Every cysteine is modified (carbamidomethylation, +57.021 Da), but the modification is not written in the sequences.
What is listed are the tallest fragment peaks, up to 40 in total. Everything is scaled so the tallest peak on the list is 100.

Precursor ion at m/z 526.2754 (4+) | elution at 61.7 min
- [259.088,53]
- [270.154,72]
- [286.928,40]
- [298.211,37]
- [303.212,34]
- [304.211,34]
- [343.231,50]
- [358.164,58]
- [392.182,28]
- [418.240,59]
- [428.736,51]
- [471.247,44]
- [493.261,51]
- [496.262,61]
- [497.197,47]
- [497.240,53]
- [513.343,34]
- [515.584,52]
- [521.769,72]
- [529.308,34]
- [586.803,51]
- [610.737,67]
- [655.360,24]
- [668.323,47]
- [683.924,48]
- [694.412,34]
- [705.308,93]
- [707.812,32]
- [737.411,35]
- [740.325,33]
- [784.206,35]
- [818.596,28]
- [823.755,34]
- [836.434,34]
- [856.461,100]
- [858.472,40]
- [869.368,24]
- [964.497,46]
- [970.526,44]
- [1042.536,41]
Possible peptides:
- VVVIEEVYEGEYFKDKR: fairly high, 90%
Modifications: none | Share of listed intensity explained: 32% | Bond coverage: 7 of 16 | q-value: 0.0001 | Neutral mass: 2101.072 Da
Matched peaks:
ion	m/z
b3	298.211
y2	303.212
internal EVY	392.182
y3	418.240
y6^2	428.736
internal VIEE	471.247
y7^2	493.261
y8^2	521.769
y4-NH3	529.308
y6	856.461
b16^2	964.497
y8	1042.536

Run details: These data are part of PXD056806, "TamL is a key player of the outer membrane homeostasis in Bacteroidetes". Organism of origin: Flavobacterium johnsoniae. Sample conditions: medium: CYE medium. Enzymatic digestion was performed using trypsin. Instrument used: timsTOF Pro.